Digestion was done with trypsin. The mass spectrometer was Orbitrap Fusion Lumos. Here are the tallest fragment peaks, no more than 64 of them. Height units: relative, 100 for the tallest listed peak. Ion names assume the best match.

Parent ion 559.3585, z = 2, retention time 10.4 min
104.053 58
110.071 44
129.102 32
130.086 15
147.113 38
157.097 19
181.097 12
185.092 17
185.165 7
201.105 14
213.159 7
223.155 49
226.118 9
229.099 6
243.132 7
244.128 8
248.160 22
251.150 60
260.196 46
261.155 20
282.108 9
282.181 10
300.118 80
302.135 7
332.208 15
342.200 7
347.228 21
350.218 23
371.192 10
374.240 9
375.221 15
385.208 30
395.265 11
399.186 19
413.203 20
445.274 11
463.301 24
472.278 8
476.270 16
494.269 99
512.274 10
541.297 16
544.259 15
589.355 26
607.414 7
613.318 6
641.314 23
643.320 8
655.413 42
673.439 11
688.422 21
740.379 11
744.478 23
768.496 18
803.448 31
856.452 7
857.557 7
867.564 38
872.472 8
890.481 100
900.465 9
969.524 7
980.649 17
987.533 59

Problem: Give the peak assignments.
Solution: 147.113 y1; 261.155 y2; 374.240 y3; 445.274 y4; 655.413 y6; 768.496 y7; 867.564 y8; 980.649 y9; 251.150 b2; 350.218 b3; 463.301 b4; 673.439 b6; 744.478 b7; 857.557 b8; 129.102 y1-H2O; 130.086 y1-NH3; 244.128 y2-NH3; 332.208 b3-H2O; 223.155 a2; 282.181 int. PIA; 395.265 int. LPIA; 110.071 immonium H

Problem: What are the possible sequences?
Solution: HLVLPIALNK
ID confidence: very high, 99%